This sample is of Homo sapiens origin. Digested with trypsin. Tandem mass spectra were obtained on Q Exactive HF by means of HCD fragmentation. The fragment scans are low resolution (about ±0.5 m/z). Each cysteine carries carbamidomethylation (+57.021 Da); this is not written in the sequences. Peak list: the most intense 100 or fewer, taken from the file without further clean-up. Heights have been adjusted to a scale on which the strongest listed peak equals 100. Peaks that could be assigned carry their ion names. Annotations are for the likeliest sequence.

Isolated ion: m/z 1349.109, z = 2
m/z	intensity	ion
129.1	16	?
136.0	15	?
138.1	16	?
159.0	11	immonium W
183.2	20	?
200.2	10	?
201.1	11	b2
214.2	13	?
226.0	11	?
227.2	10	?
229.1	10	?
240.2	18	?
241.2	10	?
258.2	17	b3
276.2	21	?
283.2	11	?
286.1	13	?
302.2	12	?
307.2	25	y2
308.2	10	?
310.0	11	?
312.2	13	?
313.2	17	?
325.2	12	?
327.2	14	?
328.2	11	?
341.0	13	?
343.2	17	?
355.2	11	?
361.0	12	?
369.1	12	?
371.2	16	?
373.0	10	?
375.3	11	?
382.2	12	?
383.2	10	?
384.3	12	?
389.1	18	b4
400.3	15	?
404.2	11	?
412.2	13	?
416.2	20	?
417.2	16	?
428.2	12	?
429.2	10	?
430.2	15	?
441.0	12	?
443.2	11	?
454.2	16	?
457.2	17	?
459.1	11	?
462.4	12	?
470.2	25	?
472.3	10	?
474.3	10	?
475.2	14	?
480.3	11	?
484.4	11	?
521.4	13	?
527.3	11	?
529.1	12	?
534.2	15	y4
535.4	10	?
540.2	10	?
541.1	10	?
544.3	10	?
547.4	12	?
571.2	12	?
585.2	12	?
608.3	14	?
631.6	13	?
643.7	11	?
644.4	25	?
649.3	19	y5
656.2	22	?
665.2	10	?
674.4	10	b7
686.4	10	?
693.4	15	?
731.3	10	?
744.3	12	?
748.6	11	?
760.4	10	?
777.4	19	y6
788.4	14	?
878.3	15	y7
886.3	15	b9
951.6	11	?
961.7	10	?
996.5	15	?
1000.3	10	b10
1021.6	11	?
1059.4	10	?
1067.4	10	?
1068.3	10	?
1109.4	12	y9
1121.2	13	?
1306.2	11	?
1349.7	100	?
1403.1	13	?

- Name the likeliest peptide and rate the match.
  1. LSGMLDGLVNVGWMDCATQDNLCK - firm

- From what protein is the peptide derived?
  DnaJ homolog subfamily C member 10 (DNAJC10, Q8IXB1), residues 279 to 302.